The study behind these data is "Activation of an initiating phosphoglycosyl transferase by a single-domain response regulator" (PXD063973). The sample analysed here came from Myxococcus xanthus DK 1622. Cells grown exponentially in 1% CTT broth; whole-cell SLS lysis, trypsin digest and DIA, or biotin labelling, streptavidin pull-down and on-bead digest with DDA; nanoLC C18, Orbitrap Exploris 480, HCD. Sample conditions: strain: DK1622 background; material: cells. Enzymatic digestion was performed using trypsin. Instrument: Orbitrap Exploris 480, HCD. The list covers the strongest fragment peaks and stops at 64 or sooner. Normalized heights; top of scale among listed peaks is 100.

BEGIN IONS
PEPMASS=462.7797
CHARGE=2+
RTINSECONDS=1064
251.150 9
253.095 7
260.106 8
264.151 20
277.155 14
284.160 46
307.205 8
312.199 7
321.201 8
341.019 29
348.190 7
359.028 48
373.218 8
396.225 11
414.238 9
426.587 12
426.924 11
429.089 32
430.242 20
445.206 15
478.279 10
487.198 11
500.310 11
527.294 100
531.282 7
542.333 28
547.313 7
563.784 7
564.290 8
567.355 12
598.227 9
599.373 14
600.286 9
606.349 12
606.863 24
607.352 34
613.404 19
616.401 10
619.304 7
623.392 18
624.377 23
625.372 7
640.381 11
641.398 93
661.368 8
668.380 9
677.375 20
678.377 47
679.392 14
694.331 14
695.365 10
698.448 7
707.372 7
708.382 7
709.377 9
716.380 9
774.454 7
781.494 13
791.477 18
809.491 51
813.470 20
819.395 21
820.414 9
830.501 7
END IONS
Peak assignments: {"y3": 284.16, "b5": 542.33, "b6": 641.40, "b6++": 321.20, "b8": 809.49, "b6-H2O": 623.39, "b6-NH3": 624.38, "b6-H2O++": 312.20, "b8-H2O": 791.48, "a6": 613.40, "a8": 781.49, "int VLNS": 414.24}
Rank 1: KVLNSVPAP, 0.30
Precursor neutral mass: 923.545 Da